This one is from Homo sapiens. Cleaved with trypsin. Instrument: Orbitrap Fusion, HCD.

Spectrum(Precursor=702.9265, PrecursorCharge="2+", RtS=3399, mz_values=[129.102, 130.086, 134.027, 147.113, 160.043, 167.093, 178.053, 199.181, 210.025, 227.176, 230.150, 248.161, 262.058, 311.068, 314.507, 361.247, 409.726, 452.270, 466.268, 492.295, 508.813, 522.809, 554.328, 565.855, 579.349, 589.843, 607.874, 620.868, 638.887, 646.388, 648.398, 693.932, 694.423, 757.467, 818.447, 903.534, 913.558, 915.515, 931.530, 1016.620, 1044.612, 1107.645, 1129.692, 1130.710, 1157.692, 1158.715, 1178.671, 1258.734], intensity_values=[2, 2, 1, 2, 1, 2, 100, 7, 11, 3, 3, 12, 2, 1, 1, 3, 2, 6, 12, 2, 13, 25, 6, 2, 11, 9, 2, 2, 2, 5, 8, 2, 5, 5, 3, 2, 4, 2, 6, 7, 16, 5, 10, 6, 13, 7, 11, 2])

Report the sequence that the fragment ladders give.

The precursor has m/z 702.9265 and charge 2+, which gives a neutral mass of 1403.838 Da.

y ladder, read from the C-terminal end, beginning with water plus a proton (19.018):
y1 147.113: +128.095 = K
y2 248.161: +101.048 = T
y3 361.247: +113.086 = L/I
y 757.467: +396.220 = a gap (residues unknown)
y 913.558: +156.091 = R
y 1107.645: +194.087 = H(+57.02)
y 1178.671: +71.026 = A
From the last y ion to the whole peptide (MH+): 226.17 = a gap consistent with L/I + L/I

Start at 1.007 (a proton) and follow the b series from the N-terminus:
b2 227.176: +226.169 = a gap consistent with L/I + L/I
b4 492.295: +265.119 = a gap that could be H + Q
b5 648.398: +156.103 = R
b7 931.530: +283.132 = a gap that could be P + W
b8 1044.612: +113.082 = L/I
b9 1157.692: +113.080 = L/I
b10 1258.734: +101.042 = T
What is left from the last b ion to MH+ less water: 128.10 = K

Sequence with mass gaps: [226.169]AH[+57.0215]R[283.132]LLTK. L stands for leucine or isoleucine, which have the same mass.

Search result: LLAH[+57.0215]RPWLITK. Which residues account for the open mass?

226.169: LL, 226.168 by calculation
283.132: PW, 283.132 by calculation
Peptide mass: 1403.840 Da (calculated).

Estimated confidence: highly likely, 90%
Peaks accounted for: y1 147.113, y2 248.161, y3 361.247, y6 757.467, y7 913.558, y8 1107.645, y8^2 554.328, y9 1178.671, y9^2 589.843, y10^2 646.388, b2 227.176, b4 492.295, b5 648.398, b7 931.530, b7^2 466.268, b8 1044.612, b8^2 522.809, b9 1157.692, b9^2 579.349, b10 1258.734, y1-18 129.102, y1-17 130.086, y2-18 230.150, b10-18^2 620.868, a2 199.181, a7 903.534, a8 1016.620, precursor-18^2 693.932, precursor-17^2 694.423